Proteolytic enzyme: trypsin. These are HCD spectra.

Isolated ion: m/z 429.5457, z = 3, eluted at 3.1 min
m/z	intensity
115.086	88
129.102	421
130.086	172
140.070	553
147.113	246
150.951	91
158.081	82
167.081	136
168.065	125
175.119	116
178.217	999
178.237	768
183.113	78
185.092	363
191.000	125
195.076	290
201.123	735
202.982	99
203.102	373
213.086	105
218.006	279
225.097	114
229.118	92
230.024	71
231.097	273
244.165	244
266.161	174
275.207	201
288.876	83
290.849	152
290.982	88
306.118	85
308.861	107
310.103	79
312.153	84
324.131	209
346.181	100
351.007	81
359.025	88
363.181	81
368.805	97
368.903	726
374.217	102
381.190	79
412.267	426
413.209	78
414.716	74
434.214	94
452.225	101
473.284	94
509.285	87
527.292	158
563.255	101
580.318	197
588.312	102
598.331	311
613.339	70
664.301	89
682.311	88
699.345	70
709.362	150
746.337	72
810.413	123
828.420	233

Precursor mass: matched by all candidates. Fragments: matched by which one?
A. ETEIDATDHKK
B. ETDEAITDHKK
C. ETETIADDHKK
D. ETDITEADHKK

D = ETDITEADHKK.

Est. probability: 99%
Peak identities:
- y1, 147.113
- y2, 275.207
- y3, 412.267
- y4, 527.292
- y5, 598.331
- y7, 828.420
- y7^2+, 414.716
- b2, 231.097
- y1-18, 129.102
- y1-17, 130.086
- y4-18, 509.285
- y5-18, 580.318
- y6-18, 709.362
- y7-18, 810.413
- b2-18, 213.086
- a2, 203.102
- int. ADH, 324.131
- int. DHK, 381.190
- int. ADHK, 452.225